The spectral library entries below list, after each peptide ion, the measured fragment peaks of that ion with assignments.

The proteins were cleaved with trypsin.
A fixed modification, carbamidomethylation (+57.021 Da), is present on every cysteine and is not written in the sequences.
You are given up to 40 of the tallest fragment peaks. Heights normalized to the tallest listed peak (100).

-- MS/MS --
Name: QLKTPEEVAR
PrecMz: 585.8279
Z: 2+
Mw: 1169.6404
m/z (Th),Abundance,Annotation
84.081,21,imm(K-NH3)
86.097,27,imm(L/I)
102.055,7,imm(E)
110.071,47,
120.081,19,
129.102,100,
130.086,9,
136.076,9,
147.112,19,
175.119,23,y1
196.144,23,
197.129,9,
214.155,24,a2
224.139,27,b2-H2O
227.102,8,internal PE
233.164,15,
242.151,9,b2
266.161,13,
284.171,19,
352.234,10,b3-H2O
454.266,22,b4-NH3
465.254,8,y8++
498.273,9,
498.611,8,
512.788,7,y9-H2O++
521.793,9,y9++
567.820,9,
568.313,14,
569.815,8,
576.823,77,precursor-H2O++
577.321,85,precursor-NH3++
700.361,93,y6
714.913,7,
746.909,11,
757.382,7,
788.441,13,
801.407,41,y7
859.515,18,
887.510,32,
929.504,34,y8
Probability: 99%

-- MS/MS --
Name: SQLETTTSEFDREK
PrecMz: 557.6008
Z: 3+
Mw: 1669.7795
m/z (Th),Abundance,Annotation
120.081,3,imm(F)
129.102,6,y1-H2O
130.086,3,y1-NH3
147.112,5,y1
164.034,6,
175.107,6,internal TT-CO
181.061,33,
185.092,10,internal TT-H2O
188.103,3,a2
197.127,3,
198.086,6,b2-H2O
199.071,17,b2-NH3
203.102,7,internal TT
213.085,6,
215.139,17,internal LE-CO
216.098,100,b2
243.133,24,internal LE
302.343,6,
329.182,10,b3
344.180,7,internal LET
432.255,15,y3
506.241,13,y8++
522.583,6,
536.247,7,
547.284,10,y4
589.279,5,
607.287,43,y10++
653.794,6,
662.802,18,y11-H2O++
671.809,28,y11++
694.354,21,y5
710.335,7,
719.345,12,y12-H2O++
728.350,72,y12++
783.868,20,y13-NH3++
823.393,17,y6
910.424,33,y7
1011.472,27,y8
1112.524,17,y9
1213.574,16,y10
Probability: 99%

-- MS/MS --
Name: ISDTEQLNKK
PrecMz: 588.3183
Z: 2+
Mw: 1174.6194
m/z (Th),Abundance,Annotation
84.081,24,imm(K-NH3)
86.097,100,imm(L/I)
110.071,11,
129.102,84,y1-H2O
130.086,15,y1-NH3
147.113,45,y1
158.092,10,
171.114,8,
173.128,35,a2
175.119,22,
186.087,13,
201.124,24,b2
204.134,9,
207.113,41,
235.107,48,
275.207,6,y2
302.345,5,
336.154,12,
375.222,5,
389.250,10,y3
420.240,76,
430.744,13,y7++
461.760,10,
470.761,17,
488.257,17,y8++
522.771,8,y9-H2O++
531.775,61,y9++
555.793,8,
578.801,15,
579.319,19,precursor-H2O++
579.813,18,
630.385,5,y5
742.420,21,
758.435,10,
759.443,35,y6
839.471,45,
860.484,20,y7
935.419,8,
975.512,25,y8
1062.534,36,y9
Probability: 99%

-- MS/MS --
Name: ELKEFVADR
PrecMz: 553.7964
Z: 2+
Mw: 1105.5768
m/z (Th),Abundance,Annotation
84.081,31,imm(K-NH3)
86.097,47,imm(L/I)
87.056,6,
101.071,8,
102.055,7,a1
110.071,17,
120.081,23,imm(F)
129.102,100,
130.086,8,
132.077,5,
136.076,20,
143.118,10,internal VA-CO
147.113,20,
169.133,5,
171.112,7,internal VA
173.129,5,
175.119,32,y1
185.165,8,
186.087,5,
191.118,14,
197.128,11,
201.123,6,
215.139,17,a2
219.114,6,
240.134,6,
273.135,11,
301.128,9,
361.184,10,y3
432.731,20,y7++
460.250,12,y4
482.263,9,b4-H2O
544.791,39,precursor-H2O++
606.321,6,
607.319,29,y5
736.360,34,y6
781.425,6,
788.396,8,
807.474,7,
864.457,13,y7
889.438,11,
Probability: 99%